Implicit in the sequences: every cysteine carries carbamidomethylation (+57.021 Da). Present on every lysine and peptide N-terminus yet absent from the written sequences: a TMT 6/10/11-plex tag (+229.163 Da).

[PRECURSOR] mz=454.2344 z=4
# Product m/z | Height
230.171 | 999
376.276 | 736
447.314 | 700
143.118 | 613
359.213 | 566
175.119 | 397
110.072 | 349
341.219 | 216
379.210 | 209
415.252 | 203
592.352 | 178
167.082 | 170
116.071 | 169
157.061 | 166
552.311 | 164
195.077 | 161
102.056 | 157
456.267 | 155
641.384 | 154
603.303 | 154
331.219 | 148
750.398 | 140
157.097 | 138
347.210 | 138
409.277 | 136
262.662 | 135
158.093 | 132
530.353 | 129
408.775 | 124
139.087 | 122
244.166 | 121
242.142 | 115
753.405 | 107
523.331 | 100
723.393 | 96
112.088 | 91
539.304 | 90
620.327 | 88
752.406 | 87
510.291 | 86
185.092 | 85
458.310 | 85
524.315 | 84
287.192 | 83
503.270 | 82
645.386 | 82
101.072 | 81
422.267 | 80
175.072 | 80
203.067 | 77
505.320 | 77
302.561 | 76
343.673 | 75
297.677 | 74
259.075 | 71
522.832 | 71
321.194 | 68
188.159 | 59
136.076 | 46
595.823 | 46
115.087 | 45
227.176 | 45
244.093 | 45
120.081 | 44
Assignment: EPM[Oxidation]TVSSDQM[Oxidation]AK, almost certain, 99%
Mods: oxidation on M3 and oxidation on M10
Chemical formula: C69[13C]8H130N16[15N]2O27S2
Share of listed intensity explained: 38%
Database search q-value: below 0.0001
Protein: Carbonic anhydrase 3 (Ca3, P16015)
Protein positions: 213-224
Neutral mass: 1812.908 Da
Peak identities:
ion	m/z
intact tag	230.171
y1	376.276
y2	447.314
b1	359.213
immonium E	102.056
b2	456.267
b3	603.303
a1	331.219
y3-CH4SO	530.353
b3-CH4SO	539.304
immonium Q	101.072
y3²⁺	297.677

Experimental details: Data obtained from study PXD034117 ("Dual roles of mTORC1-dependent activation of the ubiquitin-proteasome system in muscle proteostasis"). This one is from Mus musculus. Conditions of this sample: material: skeletal muscle. Digestion enzyme: trypsin. Spectrometer: Q Exactive HF.